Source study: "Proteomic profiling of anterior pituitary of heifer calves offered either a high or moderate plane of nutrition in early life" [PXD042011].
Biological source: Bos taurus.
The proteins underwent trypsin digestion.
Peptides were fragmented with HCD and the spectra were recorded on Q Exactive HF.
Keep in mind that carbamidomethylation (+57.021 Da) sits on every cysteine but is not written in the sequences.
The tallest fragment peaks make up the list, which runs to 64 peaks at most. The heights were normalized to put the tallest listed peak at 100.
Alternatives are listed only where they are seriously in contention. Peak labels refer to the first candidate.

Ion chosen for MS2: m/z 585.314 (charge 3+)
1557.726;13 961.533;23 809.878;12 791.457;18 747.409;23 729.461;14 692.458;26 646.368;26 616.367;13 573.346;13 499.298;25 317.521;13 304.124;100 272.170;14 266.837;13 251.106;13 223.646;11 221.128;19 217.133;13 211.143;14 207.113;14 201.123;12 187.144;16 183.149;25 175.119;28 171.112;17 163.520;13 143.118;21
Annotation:
y1 +R: 175.119
y2 +P: 272.170
y4 +QV: 499.298
y5 +F: 646.368
y6 +T: 747.409
y8 +TL: 961.533
a2: 207.113
Sequence: FSYGQPLTLTFQVPR
Posterior probability: 90%
Modifications: none | Molecular formula: C83H124N20O22 | Intensity explained: 27% | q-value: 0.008 | From protein: Laminin subunit gamma 3 (LAMC3, F1N0T1) | Protein positions: 554-568 | Taxon: Bos taurus